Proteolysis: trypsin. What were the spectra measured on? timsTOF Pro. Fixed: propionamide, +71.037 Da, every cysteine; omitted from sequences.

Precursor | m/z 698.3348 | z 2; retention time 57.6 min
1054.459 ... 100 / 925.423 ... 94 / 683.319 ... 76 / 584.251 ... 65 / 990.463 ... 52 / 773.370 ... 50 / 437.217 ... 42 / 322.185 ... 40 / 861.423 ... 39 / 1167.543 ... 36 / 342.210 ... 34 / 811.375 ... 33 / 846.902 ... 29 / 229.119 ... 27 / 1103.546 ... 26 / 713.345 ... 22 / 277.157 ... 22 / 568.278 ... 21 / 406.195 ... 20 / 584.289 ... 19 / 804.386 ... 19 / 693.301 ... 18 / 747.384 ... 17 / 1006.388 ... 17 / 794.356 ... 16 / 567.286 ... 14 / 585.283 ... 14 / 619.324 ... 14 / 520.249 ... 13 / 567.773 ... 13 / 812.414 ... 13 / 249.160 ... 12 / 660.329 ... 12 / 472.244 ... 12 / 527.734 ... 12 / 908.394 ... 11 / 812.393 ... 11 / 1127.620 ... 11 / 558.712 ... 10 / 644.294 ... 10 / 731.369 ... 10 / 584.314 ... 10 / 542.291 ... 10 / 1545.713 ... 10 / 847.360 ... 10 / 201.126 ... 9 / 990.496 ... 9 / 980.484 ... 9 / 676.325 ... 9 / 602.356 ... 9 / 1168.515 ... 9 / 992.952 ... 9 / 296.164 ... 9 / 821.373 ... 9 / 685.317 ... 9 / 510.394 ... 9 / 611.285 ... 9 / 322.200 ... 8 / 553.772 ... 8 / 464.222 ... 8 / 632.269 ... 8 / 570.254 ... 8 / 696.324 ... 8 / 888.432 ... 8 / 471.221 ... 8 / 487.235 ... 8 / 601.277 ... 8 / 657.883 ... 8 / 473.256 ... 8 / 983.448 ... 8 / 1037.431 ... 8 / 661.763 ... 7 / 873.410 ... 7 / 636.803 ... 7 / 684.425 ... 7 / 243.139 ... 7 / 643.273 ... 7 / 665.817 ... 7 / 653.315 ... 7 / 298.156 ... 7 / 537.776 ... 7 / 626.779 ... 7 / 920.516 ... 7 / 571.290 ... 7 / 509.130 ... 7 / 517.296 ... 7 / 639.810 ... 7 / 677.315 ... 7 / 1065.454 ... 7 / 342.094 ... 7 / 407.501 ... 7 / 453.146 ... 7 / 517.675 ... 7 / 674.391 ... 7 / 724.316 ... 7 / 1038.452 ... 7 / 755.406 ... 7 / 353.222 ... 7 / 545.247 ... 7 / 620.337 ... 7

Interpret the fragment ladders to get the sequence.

Given a precursor m/z of 698.3348 and a charge of 2+, the neutral mass equals 1394.655 Da.

The y ions, taken from the C-terminus, build up from water plus a proton (19.018):
y2 322.185: +303.167 = a gap that may be F + R (this step gives no order)
y3 437.217: +115.032 = D
y4 584.251: +147.034 = M(+15.99)
y5 683.319: +99.068 = V
y6 811.375: +128.056 = Q
y7 925.423: +114.048 = N
y8 1054.459: +129.036 = E
y9 1167.543: +113.084 = L/I
What is left from the last y ion to MH+: 228.12 = a gap that may be D + L/I, or E + V (this step gives no order)

b ladder (N-terminus first), start = proton (1.007):
b2 229.119: +228.112 = a gap that may be D + L/I, or E + V, or M + P (this step gives no order)
b ion 585.283: +356.164 = a gap, left open
b ion 713.345: +128.062 = Q
b ion 812.414: +99.069 = V

The steps fix {228.112}LENQVM[Oxidation]D{303.167}, where a mass stands for residues that they leave open. Read L as L or I.

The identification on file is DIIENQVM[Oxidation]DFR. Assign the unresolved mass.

DI accounts for the 228.112 gap (calc. 228.111).
FR accounts for the 303.167 gap (calc. 303.170).
Its calculated mass is 1394.650 Da, and the precursor gives 1394.655.

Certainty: 99%
Fragment matches:
322.19: y2 +FR
437.22: y3 +D
584.25: y4 +M[Oxidation]
683.32: y5 +V
811.38: y6 +Q
406.20: y6++
925.42: y7 +N
1054.46: y8 +E
527.73: y8++
1167.54: y9 +I
229.12: b2 +DI
585.28: b5 +IEN
713.35: b6 +Q
812.41: b7 +V
520.25: y4-CH4SO
619.32: y5-CH4SO
794.36: y6-NH3
861.42: y7-CH4SO
908.39: y7-NH3
990.46: y8-CH4SO
1037.43: y8-NH3
1103.55: y9-CH4SO
567.29: b5-H2O
696.32: b6-NH3
201.13: a2
471.22: int(ENQV)